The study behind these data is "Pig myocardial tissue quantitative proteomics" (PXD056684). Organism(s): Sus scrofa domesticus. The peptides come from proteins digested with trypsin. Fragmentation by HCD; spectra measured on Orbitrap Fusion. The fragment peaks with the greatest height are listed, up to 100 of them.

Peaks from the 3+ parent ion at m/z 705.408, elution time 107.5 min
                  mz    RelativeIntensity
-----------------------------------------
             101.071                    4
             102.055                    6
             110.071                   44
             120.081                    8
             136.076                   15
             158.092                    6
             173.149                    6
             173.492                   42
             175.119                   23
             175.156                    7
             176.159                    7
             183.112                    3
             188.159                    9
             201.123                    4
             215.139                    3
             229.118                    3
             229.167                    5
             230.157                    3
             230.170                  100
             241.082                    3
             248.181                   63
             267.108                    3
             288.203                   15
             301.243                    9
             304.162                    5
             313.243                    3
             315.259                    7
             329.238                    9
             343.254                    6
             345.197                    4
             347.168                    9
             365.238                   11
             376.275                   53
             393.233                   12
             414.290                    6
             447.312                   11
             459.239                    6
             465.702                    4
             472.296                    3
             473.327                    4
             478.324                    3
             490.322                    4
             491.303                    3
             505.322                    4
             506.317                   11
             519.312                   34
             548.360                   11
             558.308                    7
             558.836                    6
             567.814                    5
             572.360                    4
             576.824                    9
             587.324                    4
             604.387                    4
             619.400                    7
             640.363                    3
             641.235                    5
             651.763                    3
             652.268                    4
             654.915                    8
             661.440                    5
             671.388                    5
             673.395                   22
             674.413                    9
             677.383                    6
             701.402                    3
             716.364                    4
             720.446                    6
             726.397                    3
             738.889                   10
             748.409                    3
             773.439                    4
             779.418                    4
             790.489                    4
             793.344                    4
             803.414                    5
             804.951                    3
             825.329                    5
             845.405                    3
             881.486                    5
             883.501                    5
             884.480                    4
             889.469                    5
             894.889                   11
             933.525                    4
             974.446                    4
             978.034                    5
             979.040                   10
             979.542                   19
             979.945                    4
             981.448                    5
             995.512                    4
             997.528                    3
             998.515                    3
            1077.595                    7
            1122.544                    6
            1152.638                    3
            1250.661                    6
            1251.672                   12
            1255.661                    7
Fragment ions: 102.06 imm(E), 136.08 imm(Y), 230.17 cleaved tag, 365.24 a1, 376.28 y1, 393.23 b1, 478.32 a2, 506.32 b2, 519.31 y5^2, 567.81 y6-H2O^2, 576.82 y6^2, 619.40 b3, 720.45 b4, 748.41 y9^2, 804.95 y10^2, 1077.60 b7, 1152.64 y6
Call: (+229.16)-YILTLEN(+0.98)SC(+57.02)GK(+229.16)K(+229.16) [99%]
PTMs: a TMT 6/10/11-plex tag on the N-terminus, deamidation on N7, carbamidomethylation on C9, a TMT 6/10/11-plex tag on K11 and a TMT 6/10/11-plex tag on K12
Molecular formula: C86[13C]12H163N18[15N]3O27S
Share of listed intensity explained: 31%
Cleavages seen: 7 of 11
Observed mass: 2113.202 Da